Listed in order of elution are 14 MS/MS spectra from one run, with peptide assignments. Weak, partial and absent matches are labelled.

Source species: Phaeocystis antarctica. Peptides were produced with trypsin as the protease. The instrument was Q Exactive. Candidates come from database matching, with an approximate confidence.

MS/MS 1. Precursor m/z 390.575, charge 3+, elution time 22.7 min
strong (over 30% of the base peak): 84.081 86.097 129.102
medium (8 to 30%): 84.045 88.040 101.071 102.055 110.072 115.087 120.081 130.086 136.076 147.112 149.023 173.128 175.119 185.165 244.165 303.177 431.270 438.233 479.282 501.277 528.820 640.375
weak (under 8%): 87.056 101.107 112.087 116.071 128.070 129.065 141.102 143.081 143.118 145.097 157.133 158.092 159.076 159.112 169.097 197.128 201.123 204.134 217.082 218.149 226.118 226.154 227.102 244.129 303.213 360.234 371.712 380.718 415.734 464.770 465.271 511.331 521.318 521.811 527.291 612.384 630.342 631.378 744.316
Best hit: LVR[Methyl]QEVAGRK [60%]; else LVRQE[Methyl]VAGRK [10%]; else anything else [30%]
Localization is not certain.
Interpreted peaks, assuming the first: E-H2O immonium = 84.045, K-NH3 immonium = 84.081, L/I immonium = 86.097, Q immonium = 101.071, K immonium = 101.107, E immonium = 102.055, R-NH3 immonium = 112.087, y1-H2O = 129.102, y1-NH3 = 130.086, y1 = 147.112, a2 = 185.165, y2 = 303.213, y3 = 360.234, y4 = 431.270, y8++ = 479.282, b4 = 511.331, internal VR[Methyl]QE = 527.291, y9++ = 528.820, a5 = 612.384, b5 = 640.375

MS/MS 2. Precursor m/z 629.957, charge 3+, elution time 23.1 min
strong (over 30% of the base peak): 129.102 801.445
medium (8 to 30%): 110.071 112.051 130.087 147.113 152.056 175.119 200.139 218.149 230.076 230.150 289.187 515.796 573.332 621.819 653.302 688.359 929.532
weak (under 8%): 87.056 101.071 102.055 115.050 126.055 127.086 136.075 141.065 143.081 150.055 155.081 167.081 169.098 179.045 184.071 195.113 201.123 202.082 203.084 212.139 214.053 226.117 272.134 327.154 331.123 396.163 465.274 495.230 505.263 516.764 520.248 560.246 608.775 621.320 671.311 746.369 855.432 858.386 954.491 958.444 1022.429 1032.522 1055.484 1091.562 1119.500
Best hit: GGGGAGGVTGPPPDGM[Oxidation]TEGTAK isolated at M+1 [85%]; else anything else [15%]
Matched intensity: 44%
Bonds covered: 8 of 21
Protein match: CSD domain-containing protein (PANT1444_LOCUS2138, A0A7S0E1C4)
Interpreted peaks: a2 = 87.056, E immonium = 102.055, b2 = 115.050, y1-H2O = 129.102, y1-NH3 = 130.087, y1 = 147.113, y2-H2O = 200.139, y2-NH3 = 201.123, y2 = 218.149, b7-H2O = 396.163, b8-H2O = 495.230, y5 = 505.263, y11++ = 560.246, y12++ = 608.775, b10-H2O = 653.302, b10 = 671.311, y8-CH4SO = 746.369, y19++ = 858.386, y10-CH4SO = 958.444, y10 = 1022.429, y11 = 1119.500

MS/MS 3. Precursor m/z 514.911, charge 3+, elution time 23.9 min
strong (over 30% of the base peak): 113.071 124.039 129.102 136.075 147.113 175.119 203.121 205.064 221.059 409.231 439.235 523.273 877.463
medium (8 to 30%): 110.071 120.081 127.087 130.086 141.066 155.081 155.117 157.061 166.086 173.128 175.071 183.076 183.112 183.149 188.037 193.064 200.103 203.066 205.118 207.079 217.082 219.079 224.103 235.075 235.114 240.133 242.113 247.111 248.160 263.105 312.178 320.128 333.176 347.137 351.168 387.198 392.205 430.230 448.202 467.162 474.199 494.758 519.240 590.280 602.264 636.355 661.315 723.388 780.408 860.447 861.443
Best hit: GM[Dioxidation]VM[Oxidation]AQPGSINPHR [90%]
Matched intensity: 51%
Bonds covered: 11 of 13
Protein match: Elongation factor Tu (tufA, G9FI86)
Interpreted peaks: H immonium = 110.071, internal PG-CO = 127.087, internal PG = 155.081, y1 = 175.119, a2 = 193.064, internal AQ = 200.103, y3++ = 205.118, internal M[Oxidation]A = 219.079, b2 = 221.059, internal PGS-H2O = 224.103, internal PGS = 242.113, internal VM[Oxidation] = 247.111, internal M[Dioxidation]V = 263.105, y2 = 312.178, b3 = 320.128, internal M[Oxidation]AQ = 347.137, y3-NH3 = 392.205, y3 = 409.231, y8-H2O++ = 430.230, y8++ = 439.235, b4 = 467.162, b5-CH4SO = 474.199, y4 = 523.273, b6-CH4SO = 602.264, y5 = 636.355, y6 = 723.388, y7 = 780.408, y8 = 877.463

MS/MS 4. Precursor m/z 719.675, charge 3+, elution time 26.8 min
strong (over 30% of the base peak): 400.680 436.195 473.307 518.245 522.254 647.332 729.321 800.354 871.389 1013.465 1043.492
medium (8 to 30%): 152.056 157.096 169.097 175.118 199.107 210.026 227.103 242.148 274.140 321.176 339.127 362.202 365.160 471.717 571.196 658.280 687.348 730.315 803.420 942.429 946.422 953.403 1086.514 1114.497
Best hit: no reliable match

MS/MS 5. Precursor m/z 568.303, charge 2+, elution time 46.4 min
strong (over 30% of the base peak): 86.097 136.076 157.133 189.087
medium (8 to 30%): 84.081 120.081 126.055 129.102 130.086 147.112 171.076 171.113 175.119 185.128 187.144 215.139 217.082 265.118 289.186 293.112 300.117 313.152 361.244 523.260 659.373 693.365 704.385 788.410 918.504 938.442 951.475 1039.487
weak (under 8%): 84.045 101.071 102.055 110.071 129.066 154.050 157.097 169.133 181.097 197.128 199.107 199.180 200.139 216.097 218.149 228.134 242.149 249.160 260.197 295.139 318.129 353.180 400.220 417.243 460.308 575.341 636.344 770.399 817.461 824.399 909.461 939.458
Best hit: SETLEDVTLK isolated at M+1 [90%]
Matched intensity: 40%
Bonds covered: 8 of 9
Protein match: CobN/magnesium chelatase domain-containing protein (PANT1444_LOCUS16358, A0A7S0F2E2)
Interpreted peaks: E-H2O immonium = 84.045, K-NH3 immonium = 84.081, L/I immonium = 86.097, E immonium = 102.055, y1-H2O = 129.102, y1-NH3 = 130.086, y1 = 147.112, a2 = 189.087, b2 = 217.082, y2 = 260.197, b3-H2O = 300.117, b3 = 318.129, y3 = 361.244, y4 = 460.308, y5 = 575.341, y6 = 704.385, y7 = 817.461, y8 = 918.504

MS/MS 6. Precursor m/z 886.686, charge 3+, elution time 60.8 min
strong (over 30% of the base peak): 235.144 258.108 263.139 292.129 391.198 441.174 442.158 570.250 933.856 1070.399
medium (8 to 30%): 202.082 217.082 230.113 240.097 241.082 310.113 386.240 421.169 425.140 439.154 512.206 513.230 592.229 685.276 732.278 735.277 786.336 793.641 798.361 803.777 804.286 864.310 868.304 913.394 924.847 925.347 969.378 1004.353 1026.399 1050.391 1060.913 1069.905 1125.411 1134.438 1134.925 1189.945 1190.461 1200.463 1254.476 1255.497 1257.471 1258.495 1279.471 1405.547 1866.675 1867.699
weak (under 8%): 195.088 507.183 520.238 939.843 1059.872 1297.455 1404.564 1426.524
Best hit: VYQESGGAPGGGGDFGGDDDLDGHDEL + a sodium ion in place of a proton (+21.982 Da) (site open) [90%]
Protein match: Uncharacterized protein (PANT1444_LOCUS8548, A0A7S0EII7)
Interpreted peaks: internal GH = 195.088, internal SGG = 202.082, internal ES = 217.082, internal QE-CO = 230.113, a2 = 235.144, internal QE-H2O = 240.097, internal QE = 258.108, b2 = 263.139, internal YQ = 292.129, internal DGH = 310.113, b3 = 391.198, internal YQE = 421.169, internal DGHD = 425.140, internal GHDE = 439.154, y4 = 513.230, b4 = 520.238, y5 = 570.250, y6 = 685.276, y7 = 798.361, y8 = 913.394, y19-H2O++ = 924.847, y19-H2O++ iso1 = 925.347, y19++ = 933.856, y20++ = 969.378, y22++ = 1026.399, y23-H2O++ = 1060.913, y23++ = 1069.905, y23++ iso1 = 1070.399, y24-H2O++ = 1125.411, y24++ = 1134.438, y25-NH3++ = 1189.945, b25-H2O++ = 1190.461, y11 = 1200.463, b14 = 1254.476, y12 = 1257.471, y13 = 1404.564, y19 = 1866.675

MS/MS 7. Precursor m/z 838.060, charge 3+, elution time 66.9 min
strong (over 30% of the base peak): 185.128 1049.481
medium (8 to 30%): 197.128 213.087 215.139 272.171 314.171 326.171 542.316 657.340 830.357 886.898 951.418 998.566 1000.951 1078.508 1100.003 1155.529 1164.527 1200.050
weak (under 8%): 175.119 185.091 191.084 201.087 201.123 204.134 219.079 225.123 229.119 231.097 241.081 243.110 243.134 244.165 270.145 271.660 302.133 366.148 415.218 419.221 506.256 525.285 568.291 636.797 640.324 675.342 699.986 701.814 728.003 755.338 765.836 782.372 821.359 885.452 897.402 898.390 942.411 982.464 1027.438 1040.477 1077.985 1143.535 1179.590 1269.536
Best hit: LAETPVELEEEEE[Methyl]EVDDNRPR [30%]; else LAETPVELEEEEEEVD[Methyl]DNRPR [25%]; else LAETPVELEEEEEE[Methyl]VDDNRPR [15%]; else LAETPVELEEEE[Methyl]EEVDDNRPR [5%]; else anything else [25%]
Localization is not certain.
Protein match: Plastid lipid-associated protein/fibrillin conserved domain-containing protein (PANT1444_LOCUS8647, A0A7S0HLU9)
Interpreted peaks, assuming the first: y1 = 175.119, b2 = 185.128, internal PV = 197.128, internal AE = 201.087, internal VE-CO = 201.123, internal ET-H2O = 213.087, internal EL-CO = 215.139, internal EL-H2O = 225.123, internal VE = 229.119, internal ET = 231.097, internal EL = 243.134, y4++ = 271.660, y2 = 272.171, internal AET = 302.133, b3 = 314.171, internal PVE = 326.171, b4 = 415.218, y4-NH3 = 525.285, y4 = 542.316, y10++ = 636.797, y5 = 657.340, y6-NH3 = 755.338, y12++ = 765.836, y13-H2O++ = 821.359, y13++ = 830.357, y14++ = 886.898, y15-H2O++ = 942.411, y15++ = 951.418, y8-H2O = 982.464, y16++ = 1000.951, y17-H2O++ = 1040.477, y17++ = 1049.481, y18++ = 1100.003, y9 = 1143.535, y19-H2O++ = 1155.529, y19++ = 1164.527, y20++ = 1200.050

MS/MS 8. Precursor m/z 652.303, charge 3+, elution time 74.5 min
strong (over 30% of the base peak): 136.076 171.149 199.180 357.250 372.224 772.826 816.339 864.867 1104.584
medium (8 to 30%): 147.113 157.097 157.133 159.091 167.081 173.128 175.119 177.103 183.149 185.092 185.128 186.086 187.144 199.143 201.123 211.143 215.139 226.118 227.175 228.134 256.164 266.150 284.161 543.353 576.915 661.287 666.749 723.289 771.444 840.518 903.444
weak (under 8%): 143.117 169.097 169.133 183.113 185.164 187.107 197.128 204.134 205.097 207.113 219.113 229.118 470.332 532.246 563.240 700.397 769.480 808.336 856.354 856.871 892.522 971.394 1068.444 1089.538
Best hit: ILPSVIC[Carbamidomethyl]C[Carbamidomethyl]TLDEENNR with a sodium ion in place of a proton (+21.982 Da); the site is not settled [90%]
Protein match: Ribosomal protein L6 (rpl6, G9FI75)
Interpreted peaks: y1 = 175.119, a2 = 199.180, b2 = 227.175, internal PSV-H2O = 266.150, internal PSV = 284.161, y4 = 532.246, y14+++ = 576.915, y5 = 661.287, y10++ = 666.749, y11++ = 723.289, y12++ = 772.826, y13++ = 816.339, y14-NH3++ = 856.354, y14++ = 864.867

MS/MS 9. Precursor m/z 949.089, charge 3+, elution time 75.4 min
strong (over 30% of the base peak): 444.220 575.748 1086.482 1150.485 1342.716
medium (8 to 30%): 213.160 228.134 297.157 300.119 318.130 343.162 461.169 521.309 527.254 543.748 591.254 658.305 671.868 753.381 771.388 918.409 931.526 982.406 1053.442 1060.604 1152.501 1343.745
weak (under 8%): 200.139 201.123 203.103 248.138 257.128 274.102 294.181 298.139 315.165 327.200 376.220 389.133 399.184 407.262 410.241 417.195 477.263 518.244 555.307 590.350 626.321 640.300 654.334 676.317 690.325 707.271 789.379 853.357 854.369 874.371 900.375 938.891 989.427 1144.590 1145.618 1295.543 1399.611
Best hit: TTDVTGTIVQFTGDDGSPAEM[Dioxidation]VM[Oxidation]PGDR [40%]; else anything else [60%]
Interpreted peaks: internal VQ-CO = 200.139, internal VT = 201.123, b2 = 203.103, internal IV = 213.160, internal VQ = 228.134, internal TGD = 274.102, internal PAE = 298.139, b3-H2O = 300.119, b3 = 318.130, internal TGDD = 389.133, b4-H2O = 399.184, b4 = 417.195, y4 = 444.220, internal PAEM[Dioxidation] = 461.169, b5 = 518.244, y5-CH4SO = 527.254, y10-CH4SO++ = 543.748, y10++ = 575.748, y5 = 591.254, b7-H2O = 658.305, b7 = 676.317, y6 = 690.325, internal PAEM[Dioxidation]VM[Oxidation] = 707.271, b8-H2O = 771.388, y7 = 853.357, y8 = 982.406, y9 = 1053.442, y10-CH4SO = 1086.482, y10 = 1150.485

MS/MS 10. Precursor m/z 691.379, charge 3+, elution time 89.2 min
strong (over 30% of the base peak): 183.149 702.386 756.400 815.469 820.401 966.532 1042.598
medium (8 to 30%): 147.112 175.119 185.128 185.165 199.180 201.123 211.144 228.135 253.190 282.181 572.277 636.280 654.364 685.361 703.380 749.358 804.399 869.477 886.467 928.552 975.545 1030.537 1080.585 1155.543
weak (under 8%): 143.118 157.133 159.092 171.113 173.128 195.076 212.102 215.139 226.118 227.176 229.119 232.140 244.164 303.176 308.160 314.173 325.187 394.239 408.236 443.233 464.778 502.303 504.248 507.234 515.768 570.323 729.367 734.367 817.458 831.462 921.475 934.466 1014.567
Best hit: IK[Dimethyl]MTAELINPIAIEQGM[Oxidation]R [85%]; else anything else [15%]
Matched intensity: 74%
Bonds covered: 11 of 17
Protein match: Elongation factor Tu (tufA, G9FI86)
Interpreted peaks: internal IA-CO = 157.133, y1 = 175.119, internal PI-CO = 183.149, internal IA = 185.128, internal LI-CO = 199.180, internal PI = 211.144, internal NP = 212.102, internal LI = 227.176, internal IN = 228.135, b2-NH3 = 253.190, internal PIA = 282.181, internal AEL = 314.173, internal INP = 325.187, b7++ = 408.236, y4-CH4SO = 443.233, b8++ = 464.778, b4 = 502.303, y4 = 507.234, y9++ = 515.768, b10++ = 570.323, y5-CH4SO = 572.277, y5 = 636.280, b6-NH3 = 685.361, b6 = 702.386, y6 = 749.358, y7-CH4SO = 756.400, b7 = 815.469, y7 = 820.401, y8-CH4SO = 869.477, b8 = 928.552, y9-CH4SO = 966.532, y9 = 1030.537, b9 = 1042.598, y10-CH4SO = 1080.585

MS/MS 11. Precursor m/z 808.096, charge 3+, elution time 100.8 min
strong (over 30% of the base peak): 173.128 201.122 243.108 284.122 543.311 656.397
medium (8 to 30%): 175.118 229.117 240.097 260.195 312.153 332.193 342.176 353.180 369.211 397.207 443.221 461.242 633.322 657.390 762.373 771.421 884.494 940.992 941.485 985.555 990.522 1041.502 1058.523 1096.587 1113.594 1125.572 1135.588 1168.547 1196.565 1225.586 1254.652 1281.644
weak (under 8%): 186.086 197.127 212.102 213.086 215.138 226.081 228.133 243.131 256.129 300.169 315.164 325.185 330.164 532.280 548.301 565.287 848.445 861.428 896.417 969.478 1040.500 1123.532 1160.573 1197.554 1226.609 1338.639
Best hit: no confident match

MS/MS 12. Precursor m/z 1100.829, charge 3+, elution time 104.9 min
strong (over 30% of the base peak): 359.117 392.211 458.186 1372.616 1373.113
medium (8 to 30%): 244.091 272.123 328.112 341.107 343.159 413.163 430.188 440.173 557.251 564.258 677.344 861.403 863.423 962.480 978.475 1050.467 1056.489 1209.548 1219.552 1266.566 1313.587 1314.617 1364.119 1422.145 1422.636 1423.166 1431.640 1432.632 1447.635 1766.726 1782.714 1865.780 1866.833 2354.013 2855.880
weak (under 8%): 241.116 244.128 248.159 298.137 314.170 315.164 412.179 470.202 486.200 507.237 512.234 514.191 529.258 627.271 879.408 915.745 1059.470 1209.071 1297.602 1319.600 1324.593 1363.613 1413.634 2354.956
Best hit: DAGDVVPDDWLW[Dioxidation]ARYPDGYDVWLGDGSTK [75%]; else anything else [25%]
Interpreted peaks: b3 = 244.091, y2 = 248.159, internal GDV = 272.123, internal DVV = 314.170, internal PDD = 328.112, b4-H2O = 341.107, internal AGDV = 343.159, b4 = 359.117, y4 = 392.211, a5 = 430.188, b5-H2O = 440.173, b5 = 458.186, y5 = 507.237, internal PDDW = 514.191, a6 = 529.258, b6 = 557.251, y6 = 564.258, internal PDDWL = 627.271, y7 = 677.344, y8 = 863.423, y9 = 962.480, y18-H2O++ = 1050.467, y18++ = 1059.470, y20++ = 1209.071, y21++ = 1266.566, y12 = 1297.602, y23-H2O++ = 1363.613, y23-H2O++ iso1 = 1364.119, y23++ = 1372.616, y23++ iso1 = 1373.113, y24-NH3++ = 1413.634, y24++ = 1422.145, y24++ iso1 = 1422.636

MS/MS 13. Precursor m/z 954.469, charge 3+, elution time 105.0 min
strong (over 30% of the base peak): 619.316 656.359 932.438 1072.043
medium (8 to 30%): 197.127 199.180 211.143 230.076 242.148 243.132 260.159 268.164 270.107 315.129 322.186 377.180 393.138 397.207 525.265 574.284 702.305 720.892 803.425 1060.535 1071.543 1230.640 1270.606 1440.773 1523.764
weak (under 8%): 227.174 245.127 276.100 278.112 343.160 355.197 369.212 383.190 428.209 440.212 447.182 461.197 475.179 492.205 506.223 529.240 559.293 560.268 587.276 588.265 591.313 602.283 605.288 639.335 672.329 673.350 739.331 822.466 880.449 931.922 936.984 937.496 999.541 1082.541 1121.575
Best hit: GAMM[Dioxidation]GITGM[Oxidation]LIHESLTGNPVFPIGEQL [15%]; else GAM[Dioxidation]M[Oxidation]GITGMLIHESLTGNPVFPIGEQL [10%]; else GAM[Dioxidation]MGITGM[Oxidation]LIHESLTGNPVFPIGEQL [10%]; else anything else [65%]
Localization is not certain.
Interpreted peaks, assuming the first: y2-H2O = 242.148, y2-NH3 = 243.132, y2 = 260.159, y4-H2O = 428.209, y6-NH3 = 639.335, y6 = 656.359, b14++ = 739.331, y7 = 803.425, b18++ = 931.922, y9 = 999.541

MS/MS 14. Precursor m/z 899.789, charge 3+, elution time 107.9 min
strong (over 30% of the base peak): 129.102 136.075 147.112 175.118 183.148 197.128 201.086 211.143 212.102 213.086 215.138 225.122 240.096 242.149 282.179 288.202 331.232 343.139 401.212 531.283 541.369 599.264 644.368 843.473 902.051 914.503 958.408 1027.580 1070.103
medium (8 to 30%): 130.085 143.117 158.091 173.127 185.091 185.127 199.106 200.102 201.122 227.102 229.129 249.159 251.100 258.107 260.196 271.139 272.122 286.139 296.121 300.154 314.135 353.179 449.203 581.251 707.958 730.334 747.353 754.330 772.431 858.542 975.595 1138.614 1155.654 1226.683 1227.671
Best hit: EQLQSDAADLQAEAAQLAAQLNEIR isolated at M+1 [99%]
Matched intensity: 34%
Bonds covered: 12 of 24
Protein match: Uncharacterized protein (PANT1444_LOCUS2659, A0A7S0E3Z6)
Interpreted peaks: y1-NH3 = 158.091, y1 = 175.118, b2-H2O = 240.096, b2 = 258.107, internal AAQ = 271.139, internal AEA = 272.122, y2 = 288.202, internal ADL = 300.154, b3-H2O = 353.179, y4 = 531.283, y5 = 644.368, b7-H2O = 754.330, y6 = 772.431, y7 = 843.473, y8 = 914.503, b9 = 958.408, y9 = 1027.580, y10-NH3 = 1138.614, y10 = 1155.654, y11 = 1226.683